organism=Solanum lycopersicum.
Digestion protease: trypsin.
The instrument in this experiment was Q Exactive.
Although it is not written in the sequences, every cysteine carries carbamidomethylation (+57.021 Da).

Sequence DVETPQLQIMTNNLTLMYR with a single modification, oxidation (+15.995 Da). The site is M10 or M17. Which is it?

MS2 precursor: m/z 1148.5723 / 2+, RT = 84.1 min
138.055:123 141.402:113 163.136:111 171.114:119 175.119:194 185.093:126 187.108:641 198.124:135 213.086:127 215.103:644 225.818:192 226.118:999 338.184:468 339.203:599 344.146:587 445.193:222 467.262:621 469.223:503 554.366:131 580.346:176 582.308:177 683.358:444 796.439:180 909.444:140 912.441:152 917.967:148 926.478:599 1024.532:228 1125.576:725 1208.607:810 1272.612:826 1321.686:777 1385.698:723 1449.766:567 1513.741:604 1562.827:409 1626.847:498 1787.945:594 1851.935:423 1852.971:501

The site that agrees with y3 at 469.223, y5 at 683.358 and y9 at 1125.576 is M10 and not M17. The modification resides on M10; written in full, DVETPQLQIM[+15.9949]TNNLTLMYR.

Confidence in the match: 95%
Ions assigned: 175.119 y1 | 338.184 y2 | 469.223 y3 | 582.308 y4 | 683.358 y5 | 796.439 y6 | 1125.576 y9 | 1385.698 y11 | 1513.741 y12 | 1626.847 y13 | 1851.935 y15 | 926.478 y15++ | 215.103 b2 | 344.146 b3 | 445.193 b4 | 1024.532 b9 | 1272.612 b11 | 1208.607 y10-CH4SO | 1787.945 y15-CH4SO | 917.967 y15-NH3++ | 187.108 a2 | 198.124 internal-PQ-CO | 226.118 internal-PQ | 339.203 internal-PQL | 467.262 internal-PQLQ | 580.346 internal-PQLQI